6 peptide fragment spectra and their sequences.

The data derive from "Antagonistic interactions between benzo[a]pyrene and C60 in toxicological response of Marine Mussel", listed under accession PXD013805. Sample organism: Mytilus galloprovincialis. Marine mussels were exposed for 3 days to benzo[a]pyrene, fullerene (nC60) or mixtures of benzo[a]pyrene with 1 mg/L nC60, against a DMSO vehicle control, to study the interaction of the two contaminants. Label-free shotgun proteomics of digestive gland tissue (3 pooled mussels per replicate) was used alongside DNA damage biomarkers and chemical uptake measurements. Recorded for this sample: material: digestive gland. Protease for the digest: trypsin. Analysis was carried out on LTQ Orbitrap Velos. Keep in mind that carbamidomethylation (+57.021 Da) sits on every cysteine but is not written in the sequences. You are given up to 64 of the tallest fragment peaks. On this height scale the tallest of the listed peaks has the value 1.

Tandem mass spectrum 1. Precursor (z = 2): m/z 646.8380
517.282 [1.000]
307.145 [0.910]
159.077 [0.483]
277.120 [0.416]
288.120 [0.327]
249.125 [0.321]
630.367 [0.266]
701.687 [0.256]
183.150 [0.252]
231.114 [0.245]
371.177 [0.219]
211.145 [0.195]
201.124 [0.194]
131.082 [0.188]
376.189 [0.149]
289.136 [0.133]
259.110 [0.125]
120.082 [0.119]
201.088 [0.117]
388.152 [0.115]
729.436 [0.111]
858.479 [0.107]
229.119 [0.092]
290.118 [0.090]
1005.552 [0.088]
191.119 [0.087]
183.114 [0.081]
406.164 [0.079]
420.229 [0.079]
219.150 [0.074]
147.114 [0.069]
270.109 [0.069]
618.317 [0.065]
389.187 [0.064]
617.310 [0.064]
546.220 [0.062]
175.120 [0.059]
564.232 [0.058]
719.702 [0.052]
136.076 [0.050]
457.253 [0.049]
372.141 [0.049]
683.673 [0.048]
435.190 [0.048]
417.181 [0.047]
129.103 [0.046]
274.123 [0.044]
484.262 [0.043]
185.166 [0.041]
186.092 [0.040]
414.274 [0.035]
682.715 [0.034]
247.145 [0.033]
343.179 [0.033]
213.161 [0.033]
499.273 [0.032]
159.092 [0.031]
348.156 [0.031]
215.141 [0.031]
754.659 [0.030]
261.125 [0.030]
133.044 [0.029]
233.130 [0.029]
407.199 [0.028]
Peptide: SAEFEVLPICK - very high
Backbone bonds with an ion: 9 of 10; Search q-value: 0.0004; Protein: NADP-dependent oxidoreductase domain-containing protein (MGAL_10B014845, A0A8B6GIM7)
Peak annotations:
517.282 [1.000] = y4
307.145 [0.910] = y2
159.077 [0.483] = b2
277.120 [0.416] = internal EF
288.120 [0.327] = b3
249.125 [0.321] = internal EF-28
630.367 [0.266] = y5
701.687 [0.256] = ?
183.150 [0.252] = internal LP-28
231.114 [0.245] = ?
371.177 [0.219] = internal PIC
211.145 [0.195] = internal LP
201.124 [0.194] = internal EV-28
131.082 [0.188] = a2
376.189 [0.149] = internal FEV
289.136 [0.133] = y2-18
259.110 [0.125] = internal EF-18
120.082 [0.119] = imm F
201.088 [0.117] = internal AE
388.152 [0.115] = internal EFE-18
729.436 [0.111] = y6
858.479 [0.107] = y7
229.119 [0.092] = internal EV
290.118 [0.090] = y2-17
1005.552 [0.088] = y8
191.119 [0.087] = ?
183.114 [0.081] = ?
406.164 [0.079] = internal EFE
420.229 [0.079] = y3
219.150 [0.074] = ?
147.114 [0.069] = y1
270.109 [0.069] = b3-18
618.317 [0.065] = ?
389.187 [0.064] = ?
617.310 [0.064] = ?
546.220 [0.062] = b5-18
175.120 [0.059] = ?
564.232 [0.058] = b5
719.702 [0.052] = ?
136.076 [0.050] = ?
457.253 [0.049] = ?
372.141 [0.049] = ?
683.673 [0.048] = ?
435.190 [0.048] = b4
417.181 [0.047] = b4-18
129.103 [0.046] = y1-18
274.123 [0.044] = internal IC
484.262 [0.043] = internal LPIC
185.166 [0.041] = internal VL-28
186.092 [0.040] = ?
414.274 [0.035] = ?
682.715 [0.034] = ?
247.145 [0.033] = ?
343.179 [0.033] = ?
213.161 [0.033] = internal VL
499.273 [0.032] = y4-18
159.092 [0.031] = ?
348.156 [0.031] = internal AEF
215.141 [0.031] = ?
754.659 [0.030] = ?
261.125 [0.030] = ?
133.044 [0.029] = imm C(cam)
233.130 [0.029] = ?
407.199 [0.028] = ?

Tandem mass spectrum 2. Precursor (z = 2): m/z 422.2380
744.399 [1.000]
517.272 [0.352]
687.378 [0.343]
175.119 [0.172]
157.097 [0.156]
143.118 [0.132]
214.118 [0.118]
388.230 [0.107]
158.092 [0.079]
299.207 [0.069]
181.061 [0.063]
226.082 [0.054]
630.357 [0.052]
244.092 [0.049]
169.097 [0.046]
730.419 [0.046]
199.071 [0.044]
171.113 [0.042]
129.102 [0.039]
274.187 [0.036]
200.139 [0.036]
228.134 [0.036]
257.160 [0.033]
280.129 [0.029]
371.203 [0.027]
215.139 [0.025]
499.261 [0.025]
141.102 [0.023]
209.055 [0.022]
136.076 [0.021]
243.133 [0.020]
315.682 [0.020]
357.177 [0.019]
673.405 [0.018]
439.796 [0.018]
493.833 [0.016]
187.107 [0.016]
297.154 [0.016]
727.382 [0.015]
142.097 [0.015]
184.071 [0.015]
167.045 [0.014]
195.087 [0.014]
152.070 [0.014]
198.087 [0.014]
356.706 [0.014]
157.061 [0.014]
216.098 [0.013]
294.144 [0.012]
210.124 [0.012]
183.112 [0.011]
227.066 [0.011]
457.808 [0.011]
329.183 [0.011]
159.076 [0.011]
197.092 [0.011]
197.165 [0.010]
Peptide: VGGLENVR - very high
Backbone bonds with an ion: 7 of 7; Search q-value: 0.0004
Peak annotations:
744.399 [1.000] = y7
517.272 [0.352] = y4
687.378 [0.343] = y6
175.119 [0.172] = y1
157.097 [0.156] = b2
143.118 [0.132] = internal GL-28
214.118 [0.118] = b3
388.230 [0.107] = y3
158.092 [0.079] = y1-17
299.207 [0.069] = ?
181.061 [0.063] = ?
226.082 [0.054] = internal EN-18
630.357 [0.052] = y5
244.092 [0.049] = internal EN
169.097 [0.046] = ?
730.419 [0.046] = ?
199.071 [0.044] = ?
171.113 [0.042] = internal GL
129.102 [0.039] = a2
274.187 [0.036] = y2
200.139 [0.036] = ?
228.134 [0.036] = internal GGL
257.160 [0.033] = y2-17
280.129 [0.029] = ?
371.203 [0.027] = y3-17
215.139 [0.025] = internal LE-28
499.261 [0.025] = y4-18
141.102 [0.023] = ?
209.055 [0.022] = ?
136.076 [0.021] = ?
243.133 [0.020] = internal LE
315.682 [0.020] = y5^2+
357.177 [0.019] = internal LEN
673.405 [0.018] = ?
439.796 [0.018] = ?
493.833 [0.016] = ?
187.107 [0.016] = ?
297.154 [0.016] = ?
727.382 [0.015] = ?
142.097 [0.015] = ?
184.071 [0.015] = ?
167.045 [0.014] = ?
195.087 [0.014] = ?
152.070 [0.014] = ?
198.087 [0.014] = ?
356.706 [0.014] = ?
157.061 [0.014] = ?
216.098 [0.013] = internal EN-28
294.144 [0.012] = ?
210.124 [0.012] = ?
183.112 [0.011] = ?
227.066 [0.011] = ?
457.808 [0.011] = ?
329.183 [0.011] = ?
159.076 [0.011] = ?
197.092 [0.011] = ?
197.165 [0.010] = ?

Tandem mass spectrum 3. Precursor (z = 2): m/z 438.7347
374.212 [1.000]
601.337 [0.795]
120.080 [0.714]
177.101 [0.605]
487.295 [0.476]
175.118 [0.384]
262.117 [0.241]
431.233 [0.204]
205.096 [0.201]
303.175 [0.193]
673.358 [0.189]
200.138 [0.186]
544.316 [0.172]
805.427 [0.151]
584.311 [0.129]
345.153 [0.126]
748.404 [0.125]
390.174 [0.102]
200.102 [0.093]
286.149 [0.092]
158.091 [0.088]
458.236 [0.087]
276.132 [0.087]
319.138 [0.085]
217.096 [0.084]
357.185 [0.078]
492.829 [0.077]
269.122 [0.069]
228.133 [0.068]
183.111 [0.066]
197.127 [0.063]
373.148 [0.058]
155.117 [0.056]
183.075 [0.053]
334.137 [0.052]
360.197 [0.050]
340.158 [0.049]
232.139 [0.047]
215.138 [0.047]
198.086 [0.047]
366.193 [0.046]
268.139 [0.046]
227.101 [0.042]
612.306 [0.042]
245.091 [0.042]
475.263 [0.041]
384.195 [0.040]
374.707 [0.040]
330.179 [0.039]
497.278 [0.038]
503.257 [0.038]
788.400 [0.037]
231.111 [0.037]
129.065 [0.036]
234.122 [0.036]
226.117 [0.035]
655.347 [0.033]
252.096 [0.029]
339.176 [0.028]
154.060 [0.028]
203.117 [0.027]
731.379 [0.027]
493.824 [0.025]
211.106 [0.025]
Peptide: AGFNIAQR - very high
Backbone bonds with an ion: 7 of 7; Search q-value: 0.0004; Protein: Large subunit ribosomal protein L11e (MGAL_10B041348, A0A8B6DFD0)
Peak annotations:
374.212 [1.000] = y3
601.337 [0.795] = y5
120.080 [0.714] = imm F
177.101 [0.605] = internal GF-28
487.295 [0.476] = y4
175.118 [0.384] = y1
262.117 [0.241] = internal FN
431.233 [0.204] = ?
205.096 [0.201] = internal GF
303.175 [0.193] = y2
673.358 [0.189] = ?
200.138 [0.186] = internal NI-28
544.316 [0.172] = ?
805.427 [0.151] = y7
584.311 [0.129] = y5-17
345.153 [0.126] = ?
748.404 [0.125] = y6
390.174 [0.102] = b4
200.102 [0.093] = internal AQ
286.149 [0.092] = y2-17
158.091 [0.088] = y1-17
458.236 [0.087] = ?
276.132 [0.087] = b3
319.138 [0.085] = internal GFN
217.096 [0.084] = ?
357.185 [0.078] = y3-17
492.829 [0.077] = ?
269.122 [0.069] = ?
228.133 [0.068] = internal NI
183.111 [0.066] = ?
197.127 [0.063] = ?
373.148 [0.058] = b4-17
155.117 [0.056] = ?
183.075 [0.053] = ?
334.137 [0.052] = ?
360.197 [0.050] = ?
340.158 [0.049] = ?
232.139 [0.047] = ?
215.138 [0.047] = ?
198.086 [0.047] = ?
366.193 [0.046] = y6-17^2+
268.139 [0.046] = ?
227.101 [0.042] = ?
612.306 [0.042] = ?
245.091 [0.042] = ?
475.263 [0.041] = a5
384.195 [0.040] = ?
374.707 [0.040] = y6^2+
330.179 [0.039] = ?
497.278 [0.038] = ?
503.257 [0.038] = b5
788.400 [0.037] = y7-17
231.111 [0.037] = ?
129.065 [0.036] = b2
234.122 [0.036] = internal FN-28
226.117 [0.035] = ?
655.347 [0.033] = ?
252.096 [0.029] = ?
339.176 [0.028] = ?
154.060 [0.028] = ?
203.117 [0.027] = ?
731.379 [0.027] = y6-17
493.824 [0.025] = ?
211.106 [0.025] = ?

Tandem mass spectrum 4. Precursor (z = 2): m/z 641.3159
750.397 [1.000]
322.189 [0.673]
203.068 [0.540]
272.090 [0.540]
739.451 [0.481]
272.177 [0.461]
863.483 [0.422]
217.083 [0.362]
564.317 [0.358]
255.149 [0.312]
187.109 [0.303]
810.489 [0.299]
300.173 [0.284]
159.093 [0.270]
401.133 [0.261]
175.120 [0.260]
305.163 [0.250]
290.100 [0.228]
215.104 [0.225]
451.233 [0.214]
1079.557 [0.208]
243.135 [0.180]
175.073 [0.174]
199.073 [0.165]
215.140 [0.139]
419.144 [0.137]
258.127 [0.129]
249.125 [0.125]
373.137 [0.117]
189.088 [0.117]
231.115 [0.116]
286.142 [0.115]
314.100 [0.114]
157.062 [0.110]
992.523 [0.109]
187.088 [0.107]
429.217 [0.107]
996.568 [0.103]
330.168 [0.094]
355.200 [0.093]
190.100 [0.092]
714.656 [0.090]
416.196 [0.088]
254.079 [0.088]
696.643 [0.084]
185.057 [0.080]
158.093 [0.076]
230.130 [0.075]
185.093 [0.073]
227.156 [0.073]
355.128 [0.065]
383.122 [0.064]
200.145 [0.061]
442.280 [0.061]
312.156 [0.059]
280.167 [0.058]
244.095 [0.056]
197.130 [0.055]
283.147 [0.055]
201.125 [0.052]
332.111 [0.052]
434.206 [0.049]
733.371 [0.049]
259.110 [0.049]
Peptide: SDSEIWLEFR - very high
Backbone bonds with an ion: 8 of 9; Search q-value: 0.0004
Peak annotations:
750.397 [1.000] = y5
322.189 [0.673] = y2
203.068 [0.540] = b2
272.090 [0.540] = b3-18
739.451 [0.481] = ?
272.177 [0.461] = internal IW-28
863.483 [0.422] = y6
217.083 [0.362] = internal SE
564.317 [0.358] = y4
255.149 [0.312] = ?
187.109 [0.303] = ?
810.489 [0.299] = ?
300.173 [0.284] = internal IW
159.093 [0.270] = imm W
401.133 [0.261] = b4-18
175.120 [0.260] = y1
305.163 [0.250] = y2-17
290.100 [0.228] = b3
215.104 [0.225] = ?
451.233 [0.214] = y3
1079.557 [0.208] = y8
243.135 [0.180] = internal EI
175.073 [0.174] = a2
199.073 [0.165] = internal SE-18
215.140 [0.139] = internal EI-28
419.144 [0.137] = b4
258.127 [0.129] = ?
249.125 [0.125] = ?
373.137 [0.117] = ?
189.088 [0.117] = internal SE-28
231.115 [0.116] = ?
286.142 [0.115] = ?
314.100 [0.114] = internal DSE-18
157.062 [0.110] = ?
992.523 [0.109] = y7
187.088 [0.107] = ?
429.217 [0.107] = internal EIW
996.568 [0.103] = ?
330.168 [0.094] = internal SEI
355.200 [0.093] = ?
190.100 [0.092] = ?
714.656 [0.090] = ?
416.196 [0.088] = ?
254.079 [0.088] = ?
696.643 [0.084] = ?
185.057 [0.080] = b2-18
158.093 [0.076] = y1-17
230.130 [0.075] = ?
185.093 [0.073] = ?
227.156 [0.073] = ?
355.128 [0.065] = ?
383.122 [0.064] = ?
200.145 [0.061] = ?
442.280 [0.061] = ?
312.156 [0.059] = internal SEI-18
280.167 [0.058] = ?
244.095 [0.056] = ?
197.130 [0.055] = ?
283.147 [0.055] = ?
201.125 [0.052] = ?
332.111 [0.052] = internal DSE
434.206 [0.049] = y3-17
733.371 [0.049] = y5-17
259.110 [0.049] = ?

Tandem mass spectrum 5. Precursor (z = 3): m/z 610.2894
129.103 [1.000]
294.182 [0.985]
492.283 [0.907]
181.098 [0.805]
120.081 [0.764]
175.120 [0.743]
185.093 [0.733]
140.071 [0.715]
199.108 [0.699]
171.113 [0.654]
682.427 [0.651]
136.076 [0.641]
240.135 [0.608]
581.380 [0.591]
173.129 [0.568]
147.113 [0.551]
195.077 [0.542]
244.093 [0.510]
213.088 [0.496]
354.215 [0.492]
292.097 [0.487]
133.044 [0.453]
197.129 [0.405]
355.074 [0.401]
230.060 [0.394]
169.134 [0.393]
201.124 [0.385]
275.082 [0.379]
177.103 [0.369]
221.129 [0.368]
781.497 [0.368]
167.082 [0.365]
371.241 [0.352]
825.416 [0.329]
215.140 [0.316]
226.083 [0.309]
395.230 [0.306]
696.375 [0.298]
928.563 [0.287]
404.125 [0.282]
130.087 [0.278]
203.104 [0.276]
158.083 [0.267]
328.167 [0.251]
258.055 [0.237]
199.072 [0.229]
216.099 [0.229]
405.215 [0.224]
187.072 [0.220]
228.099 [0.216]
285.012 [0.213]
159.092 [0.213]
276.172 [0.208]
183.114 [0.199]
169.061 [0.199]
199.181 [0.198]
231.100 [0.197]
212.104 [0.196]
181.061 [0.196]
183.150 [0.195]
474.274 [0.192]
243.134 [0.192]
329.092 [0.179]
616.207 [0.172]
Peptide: ETCNEEKIEGFPTFK - very high
Backbone bonds with an ion: 7 of 14; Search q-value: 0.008; Protein: Protein disulfide isomerase family A, member 5 (MGAL_10B034982, A0A8B6H751)
Peak annotations:
129.103 [1.000] = y1-18
294.182 [0.985] = y2
492.283 [0.907] = y4
181.098 [0.805] = ?
120.081 [0.764] = imm F
175.120 [0.743] = ?
185.093 [0.733] = ?
140.071 [0.715] = ?
199.108 [0.699] = ?
171.113 [0.654] = ?
682.427 [0.651] = ?
136.076 [0.641] = ?
240.135 [0.608] = ?
581.380 [0.591] = ?
173.129 [0.568] = ?
147.113 [0.551] = y1
195.077 [0.542] = ?
244.093 [0.510] = ?
213.088 [0.496] = b2-18
354.215 [0.492] = ?
292.097 [0.487] = ?
133.044 [0.453] = imm C(cam)
197.129 [0.405] = ?
355.074 [0.401] = ?
230.060 [0.394] = ?
169.134 [0.393] = ?
201.124 [0.385] = ?
275.082 [0.379] = ?
177.103 [0.369] = ?
221.129 [0.368] = ?
781.497 [0.368] = ?
167.082 [0.365] = ?
371.241 [0.352] = ?
825.416 [0.329] = y7
215.140 [0.316] = ?
226.083 [0.309] = ?
395.230 [0.306] = y3
696.375 [0.298] = y6
928.563 [0.287] = ?
404.125 [0.282] = internal CNE
130.087 [0.278] = y1-17
203.104 [0.276] = a2
158.083 [0.267] = ?
328.167 [0.251] = ?
258.055 [0.237] = ?
199.072 [0.229] = ?
216.099 [0.229] = ?
405.215 [0.224] = ?
187.072 [0.220] = ?
228.099 [0.216] = ?
285.012 [0.213] = ?
159.092 [0.213] = ?
276.172 [0.208] = y2-18
183.114 [0.199] = ?
169.061 [0.199] = ?
199.181 [0.198] = ?
231.100 [0.197] = b2
212.104 [0.196] = ?
181.061 [0.196] = ?
183.150 [0.195] = ?
474.274 [0.192] = y4-18
243.134 [0.192] = ?
329.092 [0.179] = ?
616.207 [0.172] = b5-18

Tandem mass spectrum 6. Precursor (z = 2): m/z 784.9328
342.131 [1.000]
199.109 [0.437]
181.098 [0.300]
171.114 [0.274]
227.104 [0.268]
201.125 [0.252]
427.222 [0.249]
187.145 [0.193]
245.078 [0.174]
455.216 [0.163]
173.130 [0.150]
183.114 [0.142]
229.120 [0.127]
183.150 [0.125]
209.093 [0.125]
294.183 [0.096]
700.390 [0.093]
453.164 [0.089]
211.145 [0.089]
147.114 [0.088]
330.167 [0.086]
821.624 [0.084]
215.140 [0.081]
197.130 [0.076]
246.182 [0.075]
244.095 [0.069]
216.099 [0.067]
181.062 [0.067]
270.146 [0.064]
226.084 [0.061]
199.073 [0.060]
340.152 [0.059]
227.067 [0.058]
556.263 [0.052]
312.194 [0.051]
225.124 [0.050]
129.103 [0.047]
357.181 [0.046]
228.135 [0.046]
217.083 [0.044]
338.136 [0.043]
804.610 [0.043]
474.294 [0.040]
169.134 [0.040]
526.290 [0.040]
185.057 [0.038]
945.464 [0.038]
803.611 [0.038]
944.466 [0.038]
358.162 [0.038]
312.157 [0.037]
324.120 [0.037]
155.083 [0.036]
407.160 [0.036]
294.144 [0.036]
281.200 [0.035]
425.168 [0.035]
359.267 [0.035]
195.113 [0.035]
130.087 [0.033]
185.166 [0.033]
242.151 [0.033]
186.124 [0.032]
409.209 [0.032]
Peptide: LSLPTLDEPEDLVK - high
Backbone bonds with an ion: 7 of 13; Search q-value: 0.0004; Protein: Eukaryotic translation initiation factor 3 subunit D (MGAL_10B036759, A0A8B6EC57)
Peak annotations:
342.131 [1.000] = ?
199.109 [0.437] = ?
181.098 [0.300] = ?
171.114 [0.274] = ?
227.104 [0.268] = ?
201.125 [0.252] = b2
427.222 [0.249] = ?
187.145 [0.193] = ?
245.078 [0.174] = ?
455.216 [0.163] = ?
173.130 [0.150] = a2
183.114 [0.142] = b2-18
229.120 [0.127] = ?
183.150 [0.125] = ?
209.093 [0.125] = ?
294.183 [0.096] = ?
700.390 [0.093] = y6
453.164 [0.089] = ?
211.145 [0.089] = ?
147.114 [0.088] = y1
330.167 [0.086] = ?
821.624 [0.084] = ?
215.140 [0.081] = ?
197.130 [0.076] = ?
246.182 [0.075] = y2
244.095 [0.069] = ?
216.099 [0.067] = ?
181.062 [0.067] = ?
270.146 [0.064] = ?
226.084 [0.061] = ?
199.073 [0.060] = ?
340.152 [0.059] = ?
227.067 [0.058] = ?
556.263 [0.052] = ?
312.194 [0.051] = ?
225.124 [0.050] = ?
129.103 [0.047] = y1-18
357.181 [0.046] = ?
228.135 [0.046] = ?
217.083 [0.044] = ?
338.136 [0.043] = ?
804.610 [0.043] = ?
474.294 [0.040] = y4
169.134 [0.040] = ?
526.290 [0.040] = ?
185.057 [0.038] = ?
945.464 [0.038] = y8 iso1
803.611 [0.038] = ?
944.466 [0.038] = y8
358.162 [0.038] = ?
312.157 [0.037] = ?
324.120 [0.037] = ?
155.083 [0.036] = ?
407.160 [0.036] = ?
294.144 [0.036] = ?
281.200 [0.035] = ?
425.168 [0.035] = ?
359.267 [0.035] = y3
195.113 [0.035] = ?
130.087 [0.033] = y1-17
185.166 [0.033] = ?
242.151 [0.033] = ?
186.124 [0.032] = ?
409.209 [0.032] = ?